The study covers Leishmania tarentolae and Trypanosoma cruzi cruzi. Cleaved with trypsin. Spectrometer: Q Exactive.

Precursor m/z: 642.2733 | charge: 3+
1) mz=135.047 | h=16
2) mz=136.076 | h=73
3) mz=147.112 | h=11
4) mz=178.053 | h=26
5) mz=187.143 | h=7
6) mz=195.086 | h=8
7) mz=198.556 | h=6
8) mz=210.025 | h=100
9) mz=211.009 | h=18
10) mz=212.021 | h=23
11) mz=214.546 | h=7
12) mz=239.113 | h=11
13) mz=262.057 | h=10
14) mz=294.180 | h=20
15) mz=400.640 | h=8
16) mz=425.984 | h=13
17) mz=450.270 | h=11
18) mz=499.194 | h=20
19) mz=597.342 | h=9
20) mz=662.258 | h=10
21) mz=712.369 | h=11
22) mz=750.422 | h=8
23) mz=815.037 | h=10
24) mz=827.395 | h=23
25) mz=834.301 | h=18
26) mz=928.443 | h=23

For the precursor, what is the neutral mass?
1923.798 Da, the result of (m/z minus 1.00728) times 3.

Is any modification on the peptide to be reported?
None to report.

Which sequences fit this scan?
{"HTEMYDGYTDDFGVFK": 0.99}

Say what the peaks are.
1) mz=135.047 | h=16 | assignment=n/a
2) mz=136.076 | h=73 | assignment=Y immonium
3) mz=147.112 | h=11 | assignment=y1
4) mz=178.053 | h=26 | assignment=n/a
5) mz=187.143 | h=7 | assignment=n/a
6) mz=195.086 | h=8 | assignment=n/a
7) mz=198.556 | h=6 | assignment=n/a
8) mz=210.025 | h=100 | assignment=n/a
9) mz=211.009 | h=18 | assignment=n/a
10) mz=212.021 | h=23 | assignment=n/a
11) mz=214.546 | h=7 | assignment=n/a
12) mz=239.113 | h=11 | assignment=b2
13) mz=262.057 | h=10 | assignment=n/a
14) mz=294.180 | h=20 | assignment=y2
15) mz=400.640 | h=8 | assignment=n/a
16) mz=425.984 | h=13 | assignment=n/a
17) mz=450.270 | h=11 | assignment=y4
18) mz=499.194 | h=20 | assignment=b4
19) mz=597.342 | h=9 | assignment=y5
20) mz=662.258 | h=10 | assignment=b5
21) mz=712.369 | h=11 | assignment=y6
22) mz=750.422 | h=8 | assignment=n/a
23) mz=815.037 | h=10 | assignment=n/a
24) mz=827.395 | h=23 | assignment=y7
25) mz=834.301 | h=18 | assignment=b7
26) mz=928.443 | h=23 | assignment=y8

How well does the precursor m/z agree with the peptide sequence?
Against the calculated m/z of 642.2735, the error is -0.2 ppm.